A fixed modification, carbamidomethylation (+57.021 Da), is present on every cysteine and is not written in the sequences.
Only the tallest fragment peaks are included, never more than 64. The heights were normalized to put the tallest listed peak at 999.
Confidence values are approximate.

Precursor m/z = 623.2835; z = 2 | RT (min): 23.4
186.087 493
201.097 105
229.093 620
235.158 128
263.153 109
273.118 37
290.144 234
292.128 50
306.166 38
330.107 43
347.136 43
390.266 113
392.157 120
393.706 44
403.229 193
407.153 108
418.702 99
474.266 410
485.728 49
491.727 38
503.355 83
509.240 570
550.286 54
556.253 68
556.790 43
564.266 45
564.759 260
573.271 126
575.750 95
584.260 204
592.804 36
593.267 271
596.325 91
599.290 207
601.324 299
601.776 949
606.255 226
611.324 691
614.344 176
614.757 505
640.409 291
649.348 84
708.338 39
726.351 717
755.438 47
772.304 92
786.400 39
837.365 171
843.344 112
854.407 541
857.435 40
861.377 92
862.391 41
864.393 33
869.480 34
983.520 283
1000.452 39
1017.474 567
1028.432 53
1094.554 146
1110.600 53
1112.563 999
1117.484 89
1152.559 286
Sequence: (+43.01)-GQYQDHAIDR
Confidence: secure, 99%
Runners-up: none
Formula: C51H76N18O19; Theoretical neutral mass: 1244.5534 Da; Matched intensity: 45%; Bond coverage: 8 of 9; Protein's organism: Homo sapiens; Residues the ladder does not order: D9-R10
Interpreted peaks: 290.14 y2, 403.23 y3, 474.27 y4, 611.32 y5, 306.17 y5 2+, 726.35 y6, 854.41 y7, 1017.47 y8, 509.24 y8 2+, 573.27 y9 2+, 229.09 b2, 392.16 b3, 772.30 b6, 843.34 b7, 273.12 y2-NH3, 708.34 y6-H2O, 418.70 y7-H2O 2+, 1000.45 y8-NH3, 564.27 y9-H2O 2+, 564.76 y9-NH3 2+, 201.10 a2, 292.13 internal QY, 407.15 internal YQD

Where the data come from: The biological source of the sample is Homo sapiens. Sample conditions: strain: BT-474; material: cultured breast cancer cells; extract: full proteome, hydrophilic strong anion exchange fractionation; fraction: 13. Digestion: trypsin. Peptide fragmentation: HCD.